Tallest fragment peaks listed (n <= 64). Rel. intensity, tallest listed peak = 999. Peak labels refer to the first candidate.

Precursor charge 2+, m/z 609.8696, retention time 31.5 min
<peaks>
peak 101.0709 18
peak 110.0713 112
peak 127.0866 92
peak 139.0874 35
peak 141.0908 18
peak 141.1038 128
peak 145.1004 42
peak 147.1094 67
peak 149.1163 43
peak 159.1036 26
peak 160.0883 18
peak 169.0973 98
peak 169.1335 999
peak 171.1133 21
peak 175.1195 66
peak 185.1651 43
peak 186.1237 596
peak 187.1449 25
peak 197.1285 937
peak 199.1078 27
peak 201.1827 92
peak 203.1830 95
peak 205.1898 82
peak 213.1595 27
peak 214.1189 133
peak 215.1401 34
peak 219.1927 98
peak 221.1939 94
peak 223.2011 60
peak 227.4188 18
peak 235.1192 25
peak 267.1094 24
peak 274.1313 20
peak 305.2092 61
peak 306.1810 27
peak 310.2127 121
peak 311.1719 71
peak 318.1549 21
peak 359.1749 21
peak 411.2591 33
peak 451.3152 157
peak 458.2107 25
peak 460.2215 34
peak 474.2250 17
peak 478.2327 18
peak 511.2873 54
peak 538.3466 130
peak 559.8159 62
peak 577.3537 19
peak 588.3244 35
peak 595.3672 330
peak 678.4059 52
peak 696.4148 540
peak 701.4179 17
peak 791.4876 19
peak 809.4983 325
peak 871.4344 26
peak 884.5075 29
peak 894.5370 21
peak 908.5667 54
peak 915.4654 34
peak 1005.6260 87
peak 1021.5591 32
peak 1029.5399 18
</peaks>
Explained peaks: y1 at 451.3152 | y2 at 538.3466 | y3 at 595.3672 | y4 at 696.4148 | y5 at 809.4983 | y6 at 908.5667 | y7 at 1005.6260 | b2 at 214.1189 | b3 at 311.1719 | y3-H2O at 577.3537 | y4-H2O at 678.4059 | y5-H2O at 791.4876 | a2 at 186.1237 | int(PVI) at 310.2127 | int(PVIT) at 411.2591 | intact tag at 305.2092
Peptide matches:
#1 NVPVITGSK[+304.2054]: 99%
Mods: an iTRAQ 8-plex tag on K9; Calculated mass: 1217.7286 Da; Mass error: -3.3 ppm; Share of listed intensity explained: 41%

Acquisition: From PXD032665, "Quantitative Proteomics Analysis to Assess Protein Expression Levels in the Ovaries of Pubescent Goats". The sample was prepared from Capra hircus. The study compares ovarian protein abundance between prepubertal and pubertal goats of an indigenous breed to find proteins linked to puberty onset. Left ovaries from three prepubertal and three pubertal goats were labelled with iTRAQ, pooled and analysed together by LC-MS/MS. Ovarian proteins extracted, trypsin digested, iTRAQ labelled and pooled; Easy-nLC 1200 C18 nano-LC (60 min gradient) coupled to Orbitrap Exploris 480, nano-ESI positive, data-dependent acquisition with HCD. Sample conditions: strain: Anhui white goat; material: ovary; itraq mix: prepubertal and pubertal ovaries. enzyme=trypsin.